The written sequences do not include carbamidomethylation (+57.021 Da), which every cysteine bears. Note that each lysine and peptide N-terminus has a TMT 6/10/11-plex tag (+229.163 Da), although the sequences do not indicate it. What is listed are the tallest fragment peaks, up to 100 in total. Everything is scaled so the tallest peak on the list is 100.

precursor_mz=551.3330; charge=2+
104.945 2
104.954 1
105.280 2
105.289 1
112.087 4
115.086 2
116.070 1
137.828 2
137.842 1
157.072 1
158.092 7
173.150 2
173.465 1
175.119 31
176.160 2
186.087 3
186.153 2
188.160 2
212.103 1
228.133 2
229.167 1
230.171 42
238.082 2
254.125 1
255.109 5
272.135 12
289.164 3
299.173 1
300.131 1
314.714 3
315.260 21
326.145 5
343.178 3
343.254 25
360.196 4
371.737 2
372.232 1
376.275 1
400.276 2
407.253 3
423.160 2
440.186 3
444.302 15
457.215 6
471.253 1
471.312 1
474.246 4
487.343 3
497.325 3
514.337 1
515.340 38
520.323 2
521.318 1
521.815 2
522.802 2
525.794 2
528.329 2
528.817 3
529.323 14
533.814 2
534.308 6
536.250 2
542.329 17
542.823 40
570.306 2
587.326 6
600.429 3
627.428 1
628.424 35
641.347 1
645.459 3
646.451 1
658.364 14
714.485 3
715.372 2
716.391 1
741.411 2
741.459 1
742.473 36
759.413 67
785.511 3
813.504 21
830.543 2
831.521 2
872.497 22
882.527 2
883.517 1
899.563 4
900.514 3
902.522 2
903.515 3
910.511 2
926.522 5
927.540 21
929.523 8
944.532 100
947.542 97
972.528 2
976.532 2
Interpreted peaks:
112.087  R-17 immonium
158.092  y1-17
175.119  y1
186.087  int. NA
228.133  int. LN
230.171  whole tag
272.135  y2-17
289.164  y2
299.173  int. ALN
300.131  int. NAN
315.260  a1
343.254  b1
360.196  y3
444.302  b2
457.215  y4-17
474.246  y4
487.343  a3
497.325  b3-18
515.340  b3
542.329  parent-18^2
542.823  parent-17^2
570.306  y5-17
587.326  y5
600.429  a4
628.424  b4
658.364  y6
742.473  b5
759.413  y7
785.511  a6
813.504  b6
927.540  b7
Best candidate: ITALNANR (99%)
Error: +0.9 ppm
Matched intensity: 57%
Source protein: Pherophorin domain-containing protein (CHLRE_07g330750v5, A0A2K3DJV6)
Protein's organism: Chlamydomonas reinhardtii

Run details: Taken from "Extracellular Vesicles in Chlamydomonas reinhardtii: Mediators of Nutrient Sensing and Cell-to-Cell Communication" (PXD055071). Material from Chlamydomonas reinhardtii was analysed. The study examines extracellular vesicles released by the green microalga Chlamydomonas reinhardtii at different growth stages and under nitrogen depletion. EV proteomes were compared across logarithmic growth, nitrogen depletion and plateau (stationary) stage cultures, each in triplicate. Recorded for this sample: material: extracellular vesicles from culture medium. Proteins were cut into peptides with trypsin. Run on Orbitrap Fusion, fragmented with HCD.